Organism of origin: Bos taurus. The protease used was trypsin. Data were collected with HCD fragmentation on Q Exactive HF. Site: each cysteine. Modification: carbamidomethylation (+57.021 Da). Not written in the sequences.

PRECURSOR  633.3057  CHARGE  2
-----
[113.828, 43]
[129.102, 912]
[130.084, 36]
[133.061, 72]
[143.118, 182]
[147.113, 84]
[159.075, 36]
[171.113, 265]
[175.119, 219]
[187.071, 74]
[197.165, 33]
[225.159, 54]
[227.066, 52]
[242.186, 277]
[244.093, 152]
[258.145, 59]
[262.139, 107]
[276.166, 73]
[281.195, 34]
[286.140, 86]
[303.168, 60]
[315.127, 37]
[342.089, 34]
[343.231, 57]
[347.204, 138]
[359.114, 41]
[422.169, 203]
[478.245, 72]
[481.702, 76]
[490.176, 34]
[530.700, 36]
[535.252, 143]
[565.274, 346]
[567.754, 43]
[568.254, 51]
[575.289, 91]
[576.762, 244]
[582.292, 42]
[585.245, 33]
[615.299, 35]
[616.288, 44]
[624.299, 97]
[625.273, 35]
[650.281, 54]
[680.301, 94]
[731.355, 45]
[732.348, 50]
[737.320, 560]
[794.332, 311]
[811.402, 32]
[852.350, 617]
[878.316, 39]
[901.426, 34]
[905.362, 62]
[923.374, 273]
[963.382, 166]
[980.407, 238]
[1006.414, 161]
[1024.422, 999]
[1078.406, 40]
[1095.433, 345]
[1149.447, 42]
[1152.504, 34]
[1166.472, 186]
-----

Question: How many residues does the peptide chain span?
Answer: The peptide is 11 residues long.

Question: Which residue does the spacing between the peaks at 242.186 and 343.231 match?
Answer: The gap amounts to 101.045; the matching residue is threonine (T) at residue mass 101.048.

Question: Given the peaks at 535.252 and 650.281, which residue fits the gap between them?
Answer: Between the peaks lies a gap of 115.029, matching aspartate (D), for which the residue mass is 115.027.

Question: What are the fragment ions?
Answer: 147.11 [y1]; 262.14 [y2]; 422.17 [y3]; 535.25 [y4]; 650.28 [y5]; 794.33 [y7]; 923.37 [y8]; 1024.42 [y9]; 576.76 [y10++]; 242.19 [b2]; 343.23 [b3]; 731.36 [b7]; 129.10 [y1-H2O]; 130.08 [y1-NH3]; 905.36 [y8-H2O]; 1006.41 [y9-H2O]; 567.75 [y10-H2O++]; 568.25 [y10-NH3++]; 225.16 [b2-NH3]; 624.30 [prec-H2O++]; 159.08 [internal-EG-CO]; 187.07 [internal-EG]

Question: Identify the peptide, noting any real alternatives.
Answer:
* LKTEGSDLCDK | 0.99

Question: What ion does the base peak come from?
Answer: For m/z 1024.422, the assignment is y9: the last 9 residues (TEGSDLCDK), charge 1+.

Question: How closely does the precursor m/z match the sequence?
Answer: We calculate m/z 633.3057, so the error is -0.1 ppm.

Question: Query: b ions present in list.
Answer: b2, b3 and b7.

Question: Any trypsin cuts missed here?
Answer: 1, located after K2.